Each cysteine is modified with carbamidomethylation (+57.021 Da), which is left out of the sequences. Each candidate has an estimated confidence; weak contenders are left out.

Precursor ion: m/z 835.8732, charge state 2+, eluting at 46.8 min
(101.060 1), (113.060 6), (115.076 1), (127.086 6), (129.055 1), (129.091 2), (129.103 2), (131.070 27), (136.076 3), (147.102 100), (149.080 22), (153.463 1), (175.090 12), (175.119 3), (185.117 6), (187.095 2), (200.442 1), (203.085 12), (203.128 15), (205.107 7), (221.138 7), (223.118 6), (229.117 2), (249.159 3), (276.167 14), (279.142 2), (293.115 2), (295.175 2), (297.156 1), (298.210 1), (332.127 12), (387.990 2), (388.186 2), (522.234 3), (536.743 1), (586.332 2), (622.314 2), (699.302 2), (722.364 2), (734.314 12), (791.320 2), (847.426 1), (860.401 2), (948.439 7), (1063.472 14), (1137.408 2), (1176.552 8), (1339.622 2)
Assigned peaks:
175.119,y1
276.167,y2
522.234,y4
734.314,y6
948.439,y8
1063.472,y9
1176.552,y10
1339.622,y11
203.085,b2
332.127,b3
175.090,a2
136.076,Y immonium
Match: AMEYIDLTPDMDTR
Chance of being right: 99%
Close rivals: -
Monoisotopic mass: 1669.7328 Da
Share of listed intensity explained: 29%
Bonds covered: 9 of 13
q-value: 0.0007
Observed mass: 1669.732 Da

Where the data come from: Sample origin: Oryza sativa. Experimental condition: material: etiolated seedlings; treatment: ethylene; dose: 10 μL/L; time: 8 h ethylene, 2-day-old seedlings; extract: GFP-Trap immunoprecipitation. Peptides were generated by digestion with trypsin. The peptides were measured on Q Exactive.